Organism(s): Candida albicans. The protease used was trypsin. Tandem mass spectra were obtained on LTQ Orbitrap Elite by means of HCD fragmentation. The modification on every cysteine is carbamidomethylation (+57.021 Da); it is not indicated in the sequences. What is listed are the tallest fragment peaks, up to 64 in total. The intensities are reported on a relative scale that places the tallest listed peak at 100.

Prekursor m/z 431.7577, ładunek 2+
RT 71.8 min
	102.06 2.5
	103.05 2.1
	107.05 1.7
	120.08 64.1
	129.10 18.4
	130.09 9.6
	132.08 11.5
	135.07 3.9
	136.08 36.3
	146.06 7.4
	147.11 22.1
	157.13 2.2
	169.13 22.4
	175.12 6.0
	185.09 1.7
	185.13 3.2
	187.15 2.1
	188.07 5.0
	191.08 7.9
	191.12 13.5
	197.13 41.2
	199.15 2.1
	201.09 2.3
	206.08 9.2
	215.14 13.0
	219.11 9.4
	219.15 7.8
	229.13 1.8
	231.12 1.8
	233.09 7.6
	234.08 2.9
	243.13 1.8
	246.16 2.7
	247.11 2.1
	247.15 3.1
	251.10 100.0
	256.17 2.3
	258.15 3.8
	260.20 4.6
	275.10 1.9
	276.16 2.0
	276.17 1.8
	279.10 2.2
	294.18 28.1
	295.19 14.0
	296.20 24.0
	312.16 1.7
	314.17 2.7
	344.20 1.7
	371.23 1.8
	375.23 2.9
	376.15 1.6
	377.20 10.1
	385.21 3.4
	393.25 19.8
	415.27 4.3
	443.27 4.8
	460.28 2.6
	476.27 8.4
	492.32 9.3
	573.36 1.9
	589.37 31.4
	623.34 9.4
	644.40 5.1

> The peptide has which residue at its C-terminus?
Lysine (K).

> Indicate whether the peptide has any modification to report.
The answer is no.

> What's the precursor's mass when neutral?
It is 861.501 Da, since (m/z − 1.00728) × 2 gives that value.

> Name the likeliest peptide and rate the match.
AFAIAEIK, 0.99

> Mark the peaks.
y1 = 147.11; y2 = 260.20; y4 = 460.28; y5 = 573.36; y6 = 644.40; b2 = 219.11; y1-H2O = 129.10; y1-NH3 = 130.09; y3-H2O = 371.23; a2 = 191.12; internal AIA = 256.17; internal IAE = 314.17; internal AIAE = 385.21; E immonium = 102.06; F immonium = 120.08

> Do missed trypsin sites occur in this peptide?
The peptide contains none.

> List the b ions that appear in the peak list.
b2.

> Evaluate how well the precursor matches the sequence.
Calculated m/z: 431.7553; error: +5.6 ppm.